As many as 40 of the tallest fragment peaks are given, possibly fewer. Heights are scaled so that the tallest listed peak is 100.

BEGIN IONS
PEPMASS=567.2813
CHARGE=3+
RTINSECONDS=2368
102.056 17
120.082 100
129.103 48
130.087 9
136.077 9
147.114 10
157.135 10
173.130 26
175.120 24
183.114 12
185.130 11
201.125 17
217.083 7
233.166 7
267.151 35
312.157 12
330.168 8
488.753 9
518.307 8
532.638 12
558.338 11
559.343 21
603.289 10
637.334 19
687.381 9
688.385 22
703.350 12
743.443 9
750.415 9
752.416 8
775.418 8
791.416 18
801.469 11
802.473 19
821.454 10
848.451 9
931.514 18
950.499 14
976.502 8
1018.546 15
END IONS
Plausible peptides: {"FFSLNDGQSWSQKR": "90%"}
Modifications: none
Chemical formula: C76H110N22O23
Matched intensity: 34%
Bond coverage: 6 of 13
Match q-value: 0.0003
Protein match: Nuclear receptor coactivator 3 (NCOA3, Q9Y6Q9)
Protein positions: 304-317
Protein's organism: Homo sapiens
Neutral mass: 1698.822 Da
Residues the ladder does not order: S3-L4, N5-D6, G7-Q8, S9-W10, S11-K13
Assignments: 120.082 (immonium F), 175.120 (y1), 267.151 (a2), 488.753 (y8 2+), 518.307 (y4), 603.289 (y10 2+), 703.350 (y12 2+), 791.416 (y6), 976.502 (y8)

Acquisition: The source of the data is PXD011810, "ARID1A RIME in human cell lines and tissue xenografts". Sampled organism(s): Homo sapiens. Sample conditions: treatment: BRG1 immunoprecipitation; extract: chromatin-bound proteins (RIME); method: Q Exactive HF, data-dependent MS2, label-free. The protein sample was treated with trypsin for digestion. The technique used to fragment the peptides was HCD.